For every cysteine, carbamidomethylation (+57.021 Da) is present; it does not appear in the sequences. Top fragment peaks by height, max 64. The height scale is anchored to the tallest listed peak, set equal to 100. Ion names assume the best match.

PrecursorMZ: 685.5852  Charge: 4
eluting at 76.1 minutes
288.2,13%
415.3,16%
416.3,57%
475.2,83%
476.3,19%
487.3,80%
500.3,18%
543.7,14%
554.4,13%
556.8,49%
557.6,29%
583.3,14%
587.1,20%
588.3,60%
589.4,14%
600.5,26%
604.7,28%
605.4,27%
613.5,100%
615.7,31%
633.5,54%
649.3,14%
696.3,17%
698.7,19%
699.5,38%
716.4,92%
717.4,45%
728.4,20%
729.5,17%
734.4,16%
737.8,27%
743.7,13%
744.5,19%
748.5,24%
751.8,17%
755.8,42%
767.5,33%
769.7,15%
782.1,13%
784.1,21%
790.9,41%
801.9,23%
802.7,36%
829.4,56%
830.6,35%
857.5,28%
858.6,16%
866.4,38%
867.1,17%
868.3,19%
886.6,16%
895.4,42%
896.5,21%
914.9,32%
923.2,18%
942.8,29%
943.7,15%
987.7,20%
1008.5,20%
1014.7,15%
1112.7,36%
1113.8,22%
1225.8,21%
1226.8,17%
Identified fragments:
* 288.2 = y2
* 416.3 = y3
* 487.3 = y4
* 600.5 = y5
* 987.7 = y8
* 615.7 = y11(2+)
* 737.8 = y13(2+)
* 802.7 = y14(2+)
* 866.4 = y15(2+)
* 923.2 = y16(2+)
* 583.3 = b4
* 696.3 = b5
* 767.5 = b6
* 895.4 = b7
* 1008.5 = b8
* 698.7 = b11(2+)
* 755.8 = b12(2+)
* 784.1 = b13(2+)
* 896.5 = b7 13C
First choice: YCMQLAQIQEMIGSVEEQ(+0.98)LAQLR (0.70) / YCMQLAQIQ(+0.98)EMIGSVEEQLAQLR (0.20)
Positional isomers that this scan does not fully resolve.

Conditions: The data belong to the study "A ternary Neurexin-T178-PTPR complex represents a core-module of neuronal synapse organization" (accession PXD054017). Organisms in this study: Mus musculus and Rattus norvegicus. Experimental condition: material: brain membrane fraction; genotype: HA-NLGN1 knock-in; treatment: affinity purification with anti-HA-NLGN1; method: Orbitrap Elite, CID top10. The digestion used trypsin. Fragments were measured at unit resolution, so match them within 0.5 m/z.